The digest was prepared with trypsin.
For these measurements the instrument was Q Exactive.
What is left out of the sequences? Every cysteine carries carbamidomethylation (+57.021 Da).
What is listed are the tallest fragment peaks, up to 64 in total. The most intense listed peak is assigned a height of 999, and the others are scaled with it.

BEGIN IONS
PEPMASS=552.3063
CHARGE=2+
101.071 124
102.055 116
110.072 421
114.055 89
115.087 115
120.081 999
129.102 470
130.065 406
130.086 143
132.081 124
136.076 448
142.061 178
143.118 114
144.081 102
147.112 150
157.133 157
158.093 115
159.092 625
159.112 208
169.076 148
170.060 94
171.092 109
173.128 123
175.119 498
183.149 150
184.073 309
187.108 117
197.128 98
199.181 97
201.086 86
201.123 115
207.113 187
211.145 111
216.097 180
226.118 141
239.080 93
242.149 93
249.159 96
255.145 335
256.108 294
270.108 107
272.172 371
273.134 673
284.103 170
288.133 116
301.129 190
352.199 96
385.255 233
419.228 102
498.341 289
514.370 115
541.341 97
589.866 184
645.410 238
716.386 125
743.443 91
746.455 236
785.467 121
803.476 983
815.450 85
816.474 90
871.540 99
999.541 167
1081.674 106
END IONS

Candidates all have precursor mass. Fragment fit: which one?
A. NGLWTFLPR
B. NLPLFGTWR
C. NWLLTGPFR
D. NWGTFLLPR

NWGTFLLPR, listed as D. Count the b and y ions that match: 3 for A, 1 for B, 3 for C and 8 for D.

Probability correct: 0.99
Annotation:
F immonium: 120.081
y1-NH3: 158.093
W immonium: 159.092
y1: 175.119
LP-CO internal: 183.149
LP internal: 211.145
y2-NH3: 255.145
y2: 272.172
a2: 273.134
b2-NH3: 284.103
b2: 301.129
y3: 385.255
GTFL internal: 419.228
y4: 498.341
y5: 645.410
y6: 746.455
y7-H2O: 785.467
y7: 803.476